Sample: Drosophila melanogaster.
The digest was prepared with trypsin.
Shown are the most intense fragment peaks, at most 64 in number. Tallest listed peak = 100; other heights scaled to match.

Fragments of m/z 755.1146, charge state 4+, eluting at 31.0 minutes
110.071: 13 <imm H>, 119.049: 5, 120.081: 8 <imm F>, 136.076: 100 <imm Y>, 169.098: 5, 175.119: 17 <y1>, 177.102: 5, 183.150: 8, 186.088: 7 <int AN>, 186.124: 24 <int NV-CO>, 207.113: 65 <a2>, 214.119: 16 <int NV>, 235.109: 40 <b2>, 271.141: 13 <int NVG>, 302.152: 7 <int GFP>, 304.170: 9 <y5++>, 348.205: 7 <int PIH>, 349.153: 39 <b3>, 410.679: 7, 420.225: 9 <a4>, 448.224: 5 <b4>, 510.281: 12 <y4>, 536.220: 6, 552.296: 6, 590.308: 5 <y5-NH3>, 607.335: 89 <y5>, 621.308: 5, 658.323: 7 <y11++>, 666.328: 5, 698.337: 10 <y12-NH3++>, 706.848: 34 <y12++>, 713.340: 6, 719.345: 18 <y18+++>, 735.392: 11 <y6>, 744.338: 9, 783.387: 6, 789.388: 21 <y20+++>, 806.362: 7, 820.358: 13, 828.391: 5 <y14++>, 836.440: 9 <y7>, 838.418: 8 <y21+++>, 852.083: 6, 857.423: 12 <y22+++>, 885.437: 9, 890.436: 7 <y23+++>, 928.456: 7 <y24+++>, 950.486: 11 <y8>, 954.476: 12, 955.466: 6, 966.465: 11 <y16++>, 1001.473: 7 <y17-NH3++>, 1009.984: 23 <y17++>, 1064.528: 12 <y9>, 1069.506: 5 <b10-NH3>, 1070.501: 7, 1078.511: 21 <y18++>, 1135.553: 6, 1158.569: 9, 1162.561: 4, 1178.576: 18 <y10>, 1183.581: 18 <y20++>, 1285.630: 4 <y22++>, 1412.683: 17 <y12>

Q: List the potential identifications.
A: YANVGFPIHSYINEPHNNNTQPPTHR (near certain)

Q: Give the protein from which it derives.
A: PDGF- and VEGF-receptor related, isoform J (Pvr, E1JHB7), residues 1075 to 1100; it is shared, with other genes numbering 1.